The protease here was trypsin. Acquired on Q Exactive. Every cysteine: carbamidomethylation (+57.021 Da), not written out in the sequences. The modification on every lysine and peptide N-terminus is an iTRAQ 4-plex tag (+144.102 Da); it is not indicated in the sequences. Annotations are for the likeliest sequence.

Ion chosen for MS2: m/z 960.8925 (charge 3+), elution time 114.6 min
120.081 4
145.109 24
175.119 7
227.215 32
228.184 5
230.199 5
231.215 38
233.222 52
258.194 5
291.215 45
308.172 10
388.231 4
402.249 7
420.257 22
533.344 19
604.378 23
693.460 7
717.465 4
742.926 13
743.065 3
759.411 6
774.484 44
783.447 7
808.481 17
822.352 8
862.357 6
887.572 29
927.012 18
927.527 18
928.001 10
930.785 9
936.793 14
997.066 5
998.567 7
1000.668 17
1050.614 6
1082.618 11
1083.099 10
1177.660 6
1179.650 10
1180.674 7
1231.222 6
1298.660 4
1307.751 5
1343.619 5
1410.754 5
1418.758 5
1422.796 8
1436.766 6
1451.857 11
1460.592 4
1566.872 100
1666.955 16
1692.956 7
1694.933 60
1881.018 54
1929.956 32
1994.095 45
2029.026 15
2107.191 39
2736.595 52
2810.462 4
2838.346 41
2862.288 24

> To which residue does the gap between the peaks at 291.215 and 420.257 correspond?
Gap of 129.042 observed, consistent with residue mass 129.043 for glutamate (E).

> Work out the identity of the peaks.
291.215  y1
420.257  y2
533.344  y3
604.378  y4
717.465  y5
774.484  y6
887.572  y7
1000.668  y8
308.172  b1
693.460  b3
808.481  b4
1050.614  b6
1179.650  b7
1451.857  b8
1566.872  b9
1694.933  b10
1881.018  b11
1994.095  b12
2107.191  b13
1082.618  b14^2
1231.222  b17^2
402.249  y2-H2O
388.231  internal KD
145.109  tag ion

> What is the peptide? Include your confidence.
YLKDELEKDQWLLGLALEK (99%)

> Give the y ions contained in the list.
y1, y2, y3, y4, y5, y6, y7 and y8.

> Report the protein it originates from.
Antibiotic resistant DNA gyrase subunit B (gyrB, P22118), residues 548 to 566 (not unique: other genes encoding it, 1).

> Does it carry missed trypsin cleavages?
Count: 2. Location: after K3 and K8.